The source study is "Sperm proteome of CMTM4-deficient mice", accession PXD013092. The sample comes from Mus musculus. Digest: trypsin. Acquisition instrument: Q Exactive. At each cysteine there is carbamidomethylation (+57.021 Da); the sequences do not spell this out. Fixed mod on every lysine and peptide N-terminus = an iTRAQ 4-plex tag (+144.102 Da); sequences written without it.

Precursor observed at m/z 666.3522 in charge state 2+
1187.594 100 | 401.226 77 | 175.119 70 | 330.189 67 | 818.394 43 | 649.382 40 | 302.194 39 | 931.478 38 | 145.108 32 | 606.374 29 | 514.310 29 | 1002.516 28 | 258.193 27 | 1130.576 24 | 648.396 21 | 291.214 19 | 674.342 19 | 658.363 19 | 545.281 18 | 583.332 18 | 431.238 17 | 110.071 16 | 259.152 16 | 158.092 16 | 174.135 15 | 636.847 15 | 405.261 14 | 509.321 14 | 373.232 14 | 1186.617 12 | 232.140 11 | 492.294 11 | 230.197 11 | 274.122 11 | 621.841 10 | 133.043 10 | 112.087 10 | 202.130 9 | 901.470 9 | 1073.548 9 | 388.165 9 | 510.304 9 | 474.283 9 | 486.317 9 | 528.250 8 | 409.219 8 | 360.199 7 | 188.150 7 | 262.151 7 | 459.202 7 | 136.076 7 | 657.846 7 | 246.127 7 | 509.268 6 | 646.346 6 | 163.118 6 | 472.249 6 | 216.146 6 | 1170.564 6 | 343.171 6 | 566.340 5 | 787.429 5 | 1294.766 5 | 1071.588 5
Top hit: GGAALCLNAQGR
Chance of being right: 0.99
Elemental formula: C51[13C]3H94N19[15N]O17S
Explained intensity: 62%
Bonds covered: 11 of 11
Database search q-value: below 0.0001
Source protein: Epithelial splicing regulatory protein 1 (Esrp1, Q3US41)
Location: 252-263
Observed mass: 1330.690 Da
Peak annotations:
mz,ion
112.087,immonium R-NH3
133.043,immonium C(cam)
145.108,tag ion
158.092,y1-NH3
174.135,a1
175.119,y1
202.130,b1
232.140,y2
246.127,LC-CO internal
259.152,b2
274.122,LC internal
302.194,a3
330.189,b3
343.171,y3-NH3
360.199,y3
373.232,a4
388.165,CLN internal
401.226,b4
431.238,y4
459.202,CLNA internal
486.317,a5
514.310,b5
528.250,y5-NH3
545.281,y5
646.346,a6
657.846,precursor-NH3(2+)
658.363,y6
674.342,b6
787.429,b7
818.394,y7
901.470,b8
931.478,y8
1002.516,y9
1073.548,y10
1130.576,y11